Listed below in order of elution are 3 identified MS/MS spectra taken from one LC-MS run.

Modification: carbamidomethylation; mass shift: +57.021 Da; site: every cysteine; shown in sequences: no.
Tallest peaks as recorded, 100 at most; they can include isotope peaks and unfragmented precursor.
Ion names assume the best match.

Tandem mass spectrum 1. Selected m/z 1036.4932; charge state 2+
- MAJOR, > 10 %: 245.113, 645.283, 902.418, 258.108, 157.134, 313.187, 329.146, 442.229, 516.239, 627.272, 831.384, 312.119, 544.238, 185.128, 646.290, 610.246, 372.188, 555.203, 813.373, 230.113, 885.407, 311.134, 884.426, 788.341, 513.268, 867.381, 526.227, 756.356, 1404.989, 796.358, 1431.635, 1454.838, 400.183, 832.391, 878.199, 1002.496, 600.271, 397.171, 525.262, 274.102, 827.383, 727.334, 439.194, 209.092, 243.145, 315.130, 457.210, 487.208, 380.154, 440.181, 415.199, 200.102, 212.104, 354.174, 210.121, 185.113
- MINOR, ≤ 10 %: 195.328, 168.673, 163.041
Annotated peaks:
157.134 → a2
185.128 → b2
245.113 → y2
274.102 → int TGD
311.134 → int QEA-H2O
313.187 → b3
315.130 → int AQD
329.146 → int QEA
354.174 → int NKE-H2O
372.188 → int NKE
442.229 → b4
513.268 → b5
756.356 → b7
788.341 → y7
827.383 → b8
Interpretation: AIQEAQDAVASVTGDNKEPE
Conf.: 90%

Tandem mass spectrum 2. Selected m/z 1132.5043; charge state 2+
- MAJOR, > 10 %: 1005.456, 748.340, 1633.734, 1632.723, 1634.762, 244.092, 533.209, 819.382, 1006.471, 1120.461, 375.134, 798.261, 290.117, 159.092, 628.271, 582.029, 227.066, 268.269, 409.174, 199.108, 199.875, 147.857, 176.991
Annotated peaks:
159.092 → imm. W
199.108 → int PT
244.092 → int QD
290.117 → b3
375.134 → int MQD
533.209 → b5
628.271 → int PTWQD
748.340 → y8
819.382 → y9
1005.456 → y10
1632.723 → y15
1633.734 → y15 isotope
Interpretation: TGMQDVPTWQDWAAEESAGGK
Conf.: 90%

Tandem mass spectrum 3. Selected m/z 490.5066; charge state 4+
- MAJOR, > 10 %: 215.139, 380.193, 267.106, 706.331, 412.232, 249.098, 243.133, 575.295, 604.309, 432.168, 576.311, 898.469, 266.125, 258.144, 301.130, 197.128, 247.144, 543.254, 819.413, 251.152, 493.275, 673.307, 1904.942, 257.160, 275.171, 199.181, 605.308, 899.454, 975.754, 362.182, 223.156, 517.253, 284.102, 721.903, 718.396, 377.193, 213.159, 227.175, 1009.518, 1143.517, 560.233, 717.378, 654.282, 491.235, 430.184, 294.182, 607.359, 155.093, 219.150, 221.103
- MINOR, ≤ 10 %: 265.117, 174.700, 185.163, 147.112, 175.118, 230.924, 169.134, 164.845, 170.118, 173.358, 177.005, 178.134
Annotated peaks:
147.112 → y1
215.139 → a2
243.133 → b2
257.160 → y2-H2O
258.144 → y2-NH3
275.171 → y2
362.182 → int IEH-H2O
380.193 → int IEH
412.232 → y3
432.168 → int MYH
493.275 → int LIEH
543.254 → int EHLY
575.295 → y4
706.331 → y5
819.413 → y6
Interpretation: LELIEHLYEIMYHQK
Conf.: 99%

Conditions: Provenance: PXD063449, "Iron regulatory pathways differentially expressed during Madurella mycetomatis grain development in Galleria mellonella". The sample is from Madurella mycetomatis. Sample conditions: strain: MM55; material: mycelia; treatment: iron limitation; time: 7 days; medium: iron-deplete yeast nitrogen base with glucose and glutamine, pH 6.5; extract: SDS lysate, FASP tryptic digest. Digestion protease: trypsin. Instrument used: Q Exactive. Fragmentation used: HCD.